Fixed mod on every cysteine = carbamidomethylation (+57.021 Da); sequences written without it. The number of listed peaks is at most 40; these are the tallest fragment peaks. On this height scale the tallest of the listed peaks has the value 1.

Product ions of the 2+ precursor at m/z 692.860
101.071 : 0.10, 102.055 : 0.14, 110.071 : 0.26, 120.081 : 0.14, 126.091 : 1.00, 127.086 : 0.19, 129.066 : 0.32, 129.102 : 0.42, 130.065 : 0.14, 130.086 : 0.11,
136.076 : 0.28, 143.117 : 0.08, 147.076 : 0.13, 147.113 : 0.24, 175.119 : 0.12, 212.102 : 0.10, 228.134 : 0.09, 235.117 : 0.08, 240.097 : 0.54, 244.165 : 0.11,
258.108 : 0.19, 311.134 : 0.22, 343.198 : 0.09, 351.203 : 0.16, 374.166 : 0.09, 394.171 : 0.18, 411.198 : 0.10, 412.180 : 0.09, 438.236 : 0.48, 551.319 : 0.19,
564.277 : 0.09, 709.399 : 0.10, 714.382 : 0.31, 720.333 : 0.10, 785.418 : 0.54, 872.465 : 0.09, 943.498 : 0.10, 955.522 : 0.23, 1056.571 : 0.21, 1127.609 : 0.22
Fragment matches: 147.113 is y1 +K, 351.203 is y3 +GF, 438.236 is y4 +S, 551.319 is y5 +I, 714.382 is y6 +Y, 785.418 is y7 +A, 955.522 is y8 +K(ac), 1056.571 is y9 +T, 1127.609 is y10 +A, 258.108 is b2 +EQ, 129.102 is y1-H2O, 130.086 is y1-NH3, 240.097 is b2-H2O, 311.134 is b3-H2O, 412.180 is b4-H2O, 102.055 is a1, 343.198 is int ATK(ac), 101.071 is imm(Q), 120.081 is imm(F), 126.091 is imm(K(ac)-NH3), 136.076 is imm(Y), 143.117 is imm(K(ac))
Proposed peptides:
* EQATK(ac)AYISGFK [99%]
Calculated mass: 1383.7034 Da | Source protein: Secreted protein (SCO4471, Q9F2R8) | Location: 322-333 | Protein's organism: Streptomyces coelicolor

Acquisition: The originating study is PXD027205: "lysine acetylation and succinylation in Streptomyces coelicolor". Organism(s): Streptomyces coelicolor. Recorded for this sample: strain: M145; material: mycelium cells; medium: TSB with 50 mM glucose; time: log phase, 2 days. Proteins were proteolysed with trypsin. Fragmentation: HCD; instrument: Q Exactive HF-X.